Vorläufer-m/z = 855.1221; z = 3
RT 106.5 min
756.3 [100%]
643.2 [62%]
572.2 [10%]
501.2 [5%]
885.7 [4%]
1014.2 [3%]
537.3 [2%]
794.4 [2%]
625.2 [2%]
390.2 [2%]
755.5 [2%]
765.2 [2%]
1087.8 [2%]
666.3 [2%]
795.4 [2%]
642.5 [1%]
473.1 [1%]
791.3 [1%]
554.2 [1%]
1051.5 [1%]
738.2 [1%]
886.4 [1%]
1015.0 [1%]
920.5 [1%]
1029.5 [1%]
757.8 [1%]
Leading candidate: (+229.16)-ATSNVFAMFDQSQIQE(+14.02)FK(+229.16)
Confidence: unlikely, 30%
Next best: -
Annotated peaks: {"794.4": "y4+", "885.7": "b14++"}

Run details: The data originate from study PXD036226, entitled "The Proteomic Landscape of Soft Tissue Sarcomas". The origin of the sample is Homo sapiens. Conditions of this sample: material: formalin-fixed paraffin-embedded tumour tissue; clinical group: soft tissue sarcoma; mixed: 10 sarcoma patient samples plus pooled reference; fraction: high-pH fraction 05. The protease used was trypsin. Measured on Orbitrap Fusion Lumos (CID). The fragment scans are low resolution (about ±0.5 m/z).